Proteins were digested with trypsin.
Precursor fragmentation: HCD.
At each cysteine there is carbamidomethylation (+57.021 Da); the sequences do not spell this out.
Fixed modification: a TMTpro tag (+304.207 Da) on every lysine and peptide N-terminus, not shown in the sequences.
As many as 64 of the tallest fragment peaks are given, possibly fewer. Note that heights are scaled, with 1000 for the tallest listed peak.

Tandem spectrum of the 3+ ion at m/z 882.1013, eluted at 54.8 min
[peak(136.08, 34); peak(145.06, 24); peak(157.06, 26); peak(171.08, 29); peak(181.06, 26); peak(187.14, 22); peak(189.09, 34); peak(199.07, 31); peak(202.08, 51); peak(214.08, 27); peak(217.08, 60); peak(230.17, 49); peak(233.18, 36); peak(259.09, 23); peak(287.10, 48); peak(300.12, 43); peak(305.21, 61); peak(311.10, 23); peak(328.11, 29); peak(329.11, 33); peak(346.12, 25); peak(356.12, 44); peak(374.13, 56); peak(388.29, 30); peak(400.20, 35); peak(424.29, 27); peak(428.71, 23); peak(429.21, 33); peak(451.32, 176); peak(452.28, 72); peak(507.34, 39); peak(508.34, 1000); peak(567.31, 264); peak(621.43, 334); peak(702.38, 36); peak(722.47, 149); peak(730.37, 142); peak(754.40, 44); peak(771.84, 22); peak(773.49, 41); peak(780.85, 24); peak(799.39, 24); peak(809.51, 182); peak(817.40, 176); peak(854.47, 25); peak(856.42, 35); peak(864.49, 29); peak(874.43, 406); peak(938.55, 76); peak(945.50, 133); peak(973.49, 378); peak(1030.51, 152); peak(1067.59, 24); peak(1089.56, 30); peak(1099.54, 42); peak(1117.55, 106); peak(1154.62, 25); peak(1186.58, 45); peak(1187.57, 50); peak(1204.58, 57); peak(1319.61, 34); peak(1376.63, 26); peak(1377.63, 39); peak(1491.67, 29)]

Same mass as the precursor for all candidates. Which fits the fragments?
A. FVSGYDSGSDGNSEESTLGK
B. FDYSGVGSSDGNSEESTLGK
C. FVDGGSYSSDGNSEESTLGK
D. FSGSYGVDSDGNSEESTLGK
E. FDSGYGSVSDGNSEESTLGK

B - FDYSGVGSSDGNSEESTLGK.

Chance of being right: 99%
Ions assigned: 136.08 = Imm-Y; 145.06 = int. SG; 171.08 = int. ST-H2O; 189.09 = int. ST; 199.07 = int. SE-H2O; 202.08 = int. NS; 217.08 = int. SE; 259.09 = int. EE; 287.10 = int. DGN; 305.21 = whole tag; 328.11 = int. SEE-H2O; 346.12 = int. SEE; 374.13 = int. SDGN; 424.29 = a1; 451.32 = y1; 452.28 = b1; 508.34 = y2; 567.31 = b2; 621.43 = y3; 702.38 = a3; 722.47 = y4; 730.37 = b3; 799.39 = b4-H2O; 809.51 = y5; 817.40 = b4; 856.42 = b5-H2O; 874.43 = b5; 938.55 = y6; 945.50 = a6; 973.49 = b6; 1030.51 = b7; 1067.59 = y7; 1089.56 = a8; 1099.54 = b8-H2O; 1117.55 = b8; 1154.62 = y8; 1186.58 = b9-H2O; 1204.58 = b9; 1319.61 = b10; 1376.63 = b11; 1377.63 = b11+i